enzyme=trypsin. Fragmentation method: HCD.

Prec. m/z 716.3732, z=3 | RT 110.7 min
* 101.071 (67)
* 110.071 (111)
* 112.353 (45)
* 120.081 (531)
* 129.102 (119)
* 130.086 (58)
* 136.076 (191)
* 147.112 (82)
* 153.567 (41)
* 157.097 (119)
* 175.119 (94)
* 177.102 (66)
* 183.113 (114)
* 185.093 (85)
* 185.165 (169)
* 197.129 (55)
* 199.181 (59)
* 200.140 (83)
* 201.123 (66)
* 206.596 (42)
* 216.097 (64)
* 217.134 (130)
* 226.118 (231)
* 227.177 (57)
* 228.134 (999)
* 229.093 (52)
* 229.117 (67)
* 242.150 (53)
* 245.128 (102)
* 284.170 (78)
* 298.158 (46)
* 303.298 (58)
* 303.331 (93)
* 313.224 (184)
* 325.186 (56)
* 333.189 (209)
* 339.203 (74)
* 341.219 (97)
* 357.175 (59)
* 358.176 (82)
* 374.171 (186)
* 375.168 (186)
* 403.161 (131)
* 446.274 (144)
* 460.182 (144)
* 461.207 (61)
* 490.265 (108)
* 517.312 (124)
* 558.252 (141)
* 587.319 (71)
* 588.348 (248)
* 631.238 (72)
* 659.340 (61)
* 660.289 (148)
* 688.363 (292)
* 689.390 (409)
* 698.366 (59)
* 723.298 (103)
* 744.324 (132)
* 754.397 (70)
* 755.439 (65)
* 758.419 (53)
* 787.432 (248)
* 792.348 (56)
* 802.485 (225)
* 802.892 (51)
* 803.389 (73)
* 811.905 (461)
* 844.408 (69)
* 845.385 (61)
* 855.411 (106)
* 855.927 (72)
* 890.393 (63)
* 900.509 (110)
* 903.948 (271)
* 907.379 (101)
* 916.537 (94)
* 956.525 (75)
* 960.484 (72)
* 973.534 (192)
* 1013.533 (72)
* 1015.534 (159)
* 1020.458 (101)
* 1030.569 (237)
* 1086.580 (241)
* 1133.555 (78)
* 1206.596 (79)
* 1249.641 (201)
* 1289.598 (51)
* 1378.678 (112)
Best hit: AGVIPSPFEYADIVTTTTHK [0.99]
Molecular formula: C98H151N23O31 | Calculated monoisotopic mass: 2146.0946 Da | Share of listed intensity explained: 53% | Bond coverage: 14 of 19 | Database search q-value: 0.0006 | Protein match: Serine hydroxymethyltransferase, cytosolic (SHM2, O13426) | Residues: 230-249 | Peptide ends: one end was not made by the enzyme
Fragment annotation: b3 at 228.13; immonium F at 120.08; y14^2+ at 811.91; y6 at 688.36; y16^2+ at 903.95; y7 at 787.43; y10 at 1086.58; y11 at 1249.64; immonium Y at 136.08; internal PFE at 374.17; a4 at 313.22; y9 at 1015.53; internal PSPFE at 558.25; internal PF-28 at 217.13; y1-18 at 129.10; internal GV at 157.10; internal VT-18 at 183.11; y12 at 1378.68; immonium H at 110.07; y8 at 900.51; y15^2+ at 855.41; internal PFEYAD at 723.30; internal PF at 245.13; b4 at 341.22; internal PS at 185.09; a3 at 200.14; y1 at 147.11; y2 at 284.17; y14-17^2+ at 803.39; y17^2+ at 960.48; y5 at 587.32; a2 at 101.07; internal DI at 229.12; internal VT at 201.12; y1-17 at 130.09; y14-18^2+ at 802.89